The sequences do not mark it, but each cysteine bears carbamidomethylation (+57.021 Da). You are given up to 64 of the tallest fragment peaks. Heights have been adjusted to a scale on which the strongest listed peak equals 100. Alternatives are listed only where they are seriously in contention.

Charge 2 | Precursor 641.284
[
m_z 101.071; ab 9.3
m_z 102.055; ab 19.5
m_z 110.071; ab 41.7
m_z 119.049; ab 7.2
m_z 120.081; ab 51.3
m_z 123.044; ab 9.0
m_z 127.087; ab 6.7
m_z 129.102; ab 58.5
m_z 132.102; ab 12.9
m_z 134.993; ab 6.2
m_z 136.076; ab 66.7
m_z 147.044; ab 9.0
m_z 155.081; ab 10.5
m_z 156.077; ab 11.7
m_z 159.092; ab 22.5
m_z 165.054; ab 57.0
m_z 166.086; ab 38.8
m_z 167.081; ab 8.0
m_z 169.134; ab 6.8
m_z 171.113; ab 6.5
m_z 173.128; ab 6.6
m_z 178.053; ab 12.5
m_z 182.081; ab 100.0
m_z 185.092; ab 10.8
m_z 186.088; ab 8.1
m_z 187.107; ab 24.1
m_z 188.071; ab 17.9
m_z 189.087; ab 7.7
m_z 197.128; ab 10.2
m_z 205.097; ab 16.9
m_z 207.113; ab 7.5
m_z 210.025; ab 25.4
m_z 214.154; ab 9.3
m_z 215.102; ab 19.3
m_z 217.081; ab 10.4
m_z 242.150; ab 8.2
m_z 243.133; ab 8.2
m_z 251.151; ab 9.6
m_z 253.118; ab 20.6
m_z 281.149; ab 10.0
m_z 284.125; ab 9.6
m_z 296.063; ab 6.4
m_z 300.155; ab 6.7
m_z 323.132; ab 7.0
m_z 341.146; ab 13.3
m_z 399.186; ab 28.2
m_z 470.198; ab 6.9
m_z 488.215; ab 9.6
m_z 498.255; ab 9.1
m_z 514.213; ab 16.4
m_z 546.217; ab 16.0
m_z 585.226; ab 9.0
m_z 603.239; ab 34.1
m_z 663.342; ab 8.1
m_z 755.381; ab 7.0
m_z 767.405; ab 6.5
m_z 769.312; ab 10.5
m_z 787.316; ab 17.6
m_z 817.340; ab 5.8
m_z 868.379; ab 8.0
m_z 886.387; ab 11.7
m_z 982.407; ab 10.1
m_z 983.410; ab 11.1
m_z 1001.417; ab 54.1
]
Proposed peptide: GPGEFDPSVDVY - almost certain
Elemental formula: C58H80N12O21; Source protein: Phosphatidylinositol 5-phosphate 4-kinase type-2 beta (PIP4K2B, P78356); Protein positions: 338-349; Measured neutral mass: 1280.553 Da; Stretches of unproven order: G1-P2, G3-E4, P7-S8
Peak assignments:
Imm-E: 102.06
Imm-F: 120.08
a2: 127.09
Imm-Y: 136.08
b2: 155.08
y1: 182.08
y2: 281.15
PGE internal: 284.13
b4-H2O: 323.13
b4: 341.15
DPSV internal: 399.19
b5-H2O: 470.20
b5: 488.22
PSVDV internal: 498.26
PGEFD internal: 546.22
b6-H2O: 585.23
b6: 603.24
b8-H2O: 769.31
b8: 787.32
b9-H2O: 868.38
b9: 886.39
b10-H2O: 983.41
b10: 1001.42

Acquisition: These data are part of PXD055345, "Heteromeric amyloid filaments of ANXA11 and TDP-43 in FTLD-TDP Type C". Organism: Homo sapiens. Sample details: material: prefrontal cortex, sarkosyl-insoluble filament extract; clinical group: FTLD-TDP type C; extract: sarkosyl-insoluble, chymotrypsin digest; fraction: 1. Peptides were generated by digestion with chymotrypsin. Run on Q Exactive Plus, fragmented with HCD.